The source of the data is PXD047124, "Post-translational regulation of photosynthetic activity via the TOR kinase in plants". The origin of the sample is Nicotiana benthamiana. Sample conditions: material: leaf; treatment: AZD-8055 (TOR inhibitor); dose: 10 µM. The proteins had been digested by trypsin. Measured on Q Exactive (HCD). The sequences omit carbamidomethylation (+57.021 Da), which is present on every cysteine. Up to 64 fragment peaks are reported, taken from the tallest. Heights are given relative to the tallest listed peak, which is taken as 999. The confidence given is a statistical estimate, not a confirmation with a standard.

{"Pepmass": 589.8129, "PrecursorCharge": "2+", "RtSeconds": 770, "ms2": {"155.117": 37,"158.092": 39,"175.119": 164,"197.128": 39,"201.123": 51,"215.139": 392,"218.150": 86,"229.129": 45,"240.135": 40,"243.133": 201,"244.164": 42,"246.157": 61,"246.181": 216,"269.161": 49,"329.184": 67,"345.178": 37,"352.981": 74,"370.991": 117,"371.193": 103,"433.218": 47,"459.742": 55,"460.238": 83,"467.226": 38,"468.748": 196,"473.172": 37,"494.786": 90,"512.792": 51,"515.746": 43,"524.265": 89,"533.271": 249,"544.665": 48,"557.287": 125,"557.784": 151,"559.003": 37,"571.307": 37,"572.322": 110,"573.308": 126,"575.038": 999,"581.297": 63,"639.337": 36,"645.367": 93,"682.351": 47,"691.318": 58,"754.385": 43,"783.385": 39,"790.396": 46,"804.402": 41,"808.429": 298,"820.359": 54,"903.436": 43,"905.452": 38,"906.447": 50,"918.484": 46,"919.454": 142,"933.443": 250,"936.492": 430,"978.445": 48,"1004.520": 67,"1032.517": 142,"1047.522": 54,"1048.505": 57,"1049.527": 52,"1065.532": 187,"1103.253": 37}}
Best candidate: IEQYNREVK
Reliability: very high, 99%
Close rivals: nothing close
Precursor mass error: +1.8 ppm
Explained intensity: 51%
Bonds covered: 7 of 8
Neutral mass: 1177.611 Da
Explained peaks: 936.492 y7, 215.139 a2, 808.429 y6, 933.443 b7, 533.271 y8^2, 246.181 y2, 243.133 b2, 468.748 y7^2, 1065.532 y8, 919.454 y7-NH3, 1032.517 b8, 371.193 b3, 645.367 y5, 524.265 y8-H2O^2, 460.238 y7-NH3^2, 1004.520 a8, 581.297 parent-NH3^2, 1048.505 y8-NH3, 459.742 y7-H2O^2, 1047.522 y8-H2O, 918.484 y7-H2O, 804.402 b6, 905.452 a7, 467.226 b7^2